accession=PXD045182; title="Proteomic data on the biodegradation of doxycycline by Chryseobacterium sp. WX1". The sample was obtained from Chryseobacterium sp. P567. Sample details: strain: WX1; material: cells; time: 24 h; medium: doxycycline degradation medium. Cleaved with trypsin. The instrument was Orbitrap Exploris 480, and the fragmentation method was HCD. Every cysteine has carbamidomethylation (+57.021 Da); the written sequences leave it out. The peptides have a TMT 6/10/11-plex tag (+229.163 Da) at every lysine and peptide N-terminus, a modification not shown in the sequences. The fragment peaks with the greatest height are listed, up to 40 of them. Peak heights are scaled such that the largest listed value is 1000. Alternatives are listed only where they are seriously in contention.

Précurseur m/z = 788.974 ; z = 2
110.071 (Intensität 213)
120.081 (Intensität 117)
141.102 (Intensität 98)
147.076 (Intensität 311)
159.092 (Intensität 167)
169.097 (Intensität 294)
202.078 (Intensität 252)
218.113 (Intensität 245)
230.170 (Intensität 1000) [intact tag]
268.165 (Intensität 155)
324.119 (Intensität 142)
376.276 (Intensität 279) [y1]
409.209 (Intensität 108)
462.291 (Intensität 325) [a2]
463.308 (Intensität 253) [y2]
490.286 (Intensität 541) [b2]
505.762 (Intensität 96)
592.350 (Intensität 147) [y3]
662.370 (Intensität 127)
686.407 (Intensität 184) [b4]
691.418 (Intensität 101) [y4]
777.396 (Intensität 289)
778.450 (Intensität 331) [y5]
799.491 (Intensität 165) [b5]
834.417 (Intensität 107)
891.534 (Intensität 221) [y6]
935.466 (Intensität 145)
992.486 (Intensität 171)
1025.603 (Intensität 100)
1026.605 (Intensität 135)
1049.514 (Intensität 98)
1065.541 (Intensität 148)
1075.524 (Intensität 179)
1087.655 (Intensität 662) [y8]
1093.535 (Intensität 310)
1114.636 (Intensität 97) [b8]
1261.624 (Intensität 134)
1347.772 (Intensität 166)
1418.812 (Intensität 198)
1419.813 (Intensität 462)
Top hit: PYPVISVESK [secure, 99%]
Intensity explained: 46% | Bonds covered: 7 of 9 | Measured neutral mass: 1575.933 Da | Residues the ladder does not order: P1-Y2, P3-V4